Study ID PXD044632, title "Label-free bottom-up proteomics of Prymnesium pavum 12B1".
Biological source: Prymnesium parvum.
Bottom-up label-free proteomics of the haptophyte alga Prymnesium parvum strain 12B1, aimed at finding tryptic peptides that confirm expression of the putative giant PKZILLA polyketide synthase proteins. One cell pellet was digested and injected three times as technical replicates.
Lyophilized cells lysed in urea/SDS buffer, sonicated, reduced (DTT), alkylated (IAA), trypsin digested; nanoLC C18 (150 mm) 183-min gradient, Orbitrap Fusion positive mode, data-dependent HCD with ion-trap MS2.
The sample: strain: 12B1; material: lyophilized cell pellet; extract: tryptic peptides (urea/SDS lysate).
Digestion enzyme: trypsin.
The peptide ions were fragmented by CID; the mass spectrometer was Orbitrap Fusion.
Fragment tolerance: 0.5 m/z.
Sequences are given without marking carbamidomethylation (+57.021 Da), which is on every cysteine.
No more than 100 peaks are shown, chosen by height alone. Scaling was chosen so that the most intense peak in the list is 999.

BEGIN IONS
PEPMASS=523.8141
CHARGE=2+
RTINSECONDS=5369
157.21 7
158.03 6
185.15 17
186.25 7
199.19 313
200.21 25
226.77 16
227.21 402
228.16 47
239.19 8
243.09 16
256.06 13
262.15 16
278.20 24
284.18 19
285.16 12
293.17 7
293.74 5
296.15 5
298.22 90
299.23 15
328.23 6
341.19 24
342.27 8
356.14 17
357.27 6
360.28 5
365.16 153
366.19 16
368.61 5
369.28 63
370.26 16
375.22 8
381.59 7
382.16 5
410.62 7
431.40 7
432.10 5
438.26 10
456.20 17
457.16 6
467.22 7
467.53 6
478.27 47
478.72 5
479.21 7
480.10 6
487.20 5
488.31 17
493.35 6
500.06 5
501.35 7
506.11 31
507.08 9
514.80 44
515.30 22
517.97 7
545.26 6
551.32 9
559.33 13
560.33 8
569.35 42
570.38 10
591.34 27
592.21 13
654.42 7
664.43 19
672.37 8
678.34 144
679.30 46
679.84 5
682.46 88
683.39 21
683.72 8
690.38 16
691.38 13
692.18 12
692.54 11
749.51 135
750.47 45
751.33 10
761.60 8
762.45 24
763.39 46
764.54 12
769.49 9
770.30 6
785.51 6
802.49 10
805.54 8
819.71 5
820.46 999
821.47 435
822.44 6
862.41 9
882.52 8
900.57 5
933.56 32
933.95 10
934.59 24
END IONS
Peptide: ILAASLLSMK
ID confidence: confident, 99%
Calculated mass: 1045.6206 Da
Cleavages seen: 8 of 9
Observed mass: 1045.614 Da
Order not fixed by the main ion series: M9-K10
Explained peaks: [(278.20, "y2 +MK"), (365.16, "y3 +S"), (478.27, "y4 +L"), (591.34, "y5 +L"), (678.34, "y6 +S"), (749.51, "y7 +A"), (820.46, "y8 +A"), (933.56, "y9 +L"), (227.21, "b2 +IL"), (298.22, "b3 +A"), (369.28, "b4 +A"), (569.35, "b6 +SL"), (682.46, "b7 +L"), (199.19, "a2"), (341.19, "a4"), (514.80, "prec-H2O 2+"), (366.19, "y3 M+1"), (370.26, "b4 M+1"), (570.38, "b6 M+1"), (592.21, "y5 M+1"), (679.30, "y6 M+1"), (683.39, "b7 M+1"), (750.47, "y7 M+1"), (821.47, "y8 M+1")]